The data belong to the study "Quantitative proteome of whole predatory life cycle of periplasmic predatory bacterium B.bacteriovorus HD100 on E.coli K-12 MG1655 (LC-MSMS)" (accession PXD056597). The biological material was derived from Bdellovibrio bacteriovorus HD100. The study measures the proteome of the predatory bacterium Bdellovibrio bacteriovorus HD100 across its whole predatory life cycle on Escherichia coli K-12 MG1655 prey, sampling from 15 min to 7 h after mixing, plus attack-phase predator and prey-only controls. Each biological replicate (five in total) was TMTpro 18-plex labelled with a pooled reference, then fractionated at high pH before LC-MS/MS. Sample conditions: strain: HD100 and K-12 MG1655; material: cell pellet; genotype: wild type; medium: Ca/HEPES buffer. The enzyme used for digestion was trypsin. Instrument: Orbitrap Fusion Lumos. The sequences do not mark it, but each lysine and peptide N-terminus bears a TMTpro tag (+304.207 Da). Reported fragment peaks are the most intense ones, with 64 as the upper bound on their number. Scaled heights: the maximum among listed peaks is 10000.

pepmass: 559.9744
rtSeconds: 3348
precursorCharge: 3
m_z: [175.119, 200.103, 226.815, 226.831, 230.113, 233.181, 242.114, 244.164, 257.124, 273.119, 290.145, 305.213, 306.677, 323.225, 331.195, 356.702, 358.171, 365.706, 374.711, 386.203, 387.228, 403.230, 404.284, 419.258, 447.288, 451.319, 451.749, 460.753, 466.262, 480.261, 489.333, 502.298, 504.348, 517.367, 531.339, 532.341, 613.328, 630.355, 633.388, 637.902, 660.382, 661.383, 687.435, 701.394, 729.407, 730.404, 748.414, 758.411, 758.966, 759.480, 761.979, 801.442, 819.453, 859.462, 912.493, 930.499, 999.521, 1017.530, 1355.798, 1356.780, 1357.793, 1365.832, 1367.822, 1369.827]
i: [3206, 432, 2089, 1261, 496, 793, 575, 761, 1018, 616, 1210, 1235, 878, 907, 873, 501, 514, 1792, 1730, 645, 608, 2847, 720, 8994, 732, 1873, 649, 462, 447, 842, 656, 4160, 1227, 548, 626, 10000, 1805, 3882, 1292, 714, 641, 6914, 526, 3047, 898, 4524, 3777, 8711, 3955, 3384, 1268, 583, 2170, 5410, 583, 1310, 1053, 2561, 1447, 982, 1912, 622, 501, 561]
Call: NLESATGAQVLDR
Confidence: very strong, 99%
Modified residues: only the fixed ones
Formula: C64[13C]7H121N19[15N]2O25
Theoretical neutral mass: 1676.9018 Da
Protein: GTPase HflX (hflX, Q6MIB6)
Location: 147-159
Species: Bdellovibrio bacteriovorus
Neutral mass: 1676.901 Da
Order not fixed by the main ion series: none
Assignments: 532.341 -> b2+, 419.258 -> b1+, 758.411 -> y7+, 661.383 -> b3+, 859.462 -> y8+, 730.404 -> b4-H2O+, 502.298 -> y4+, 630.355 -> y5+, 748.414 -> b4+, 175.119 -> y1+, 701.394 -> y6+, 403.230 -> y3+, 1017.530 -> y10+, 819.453 -> b5+, 613.328 -> y5-NH3+, 930.499 -> y9+, 633.388 -> a3+, 305.213 -> cleaved tag, 504.348 -> a2+, 290.145 -> y2+, 999.521 -> y10-H2O+, 257.124 -> int GAQ, 306.677 -> y5-H2O++, 386.203 -> y3-NH3+, 273.119 -> y2-NH3+, 912.493 -> y9-H2O+, 801.442 -> b5-H2O+, 358.171 -> int TGAQ, 230.113 -> int ATG, 200.103 -> int AQ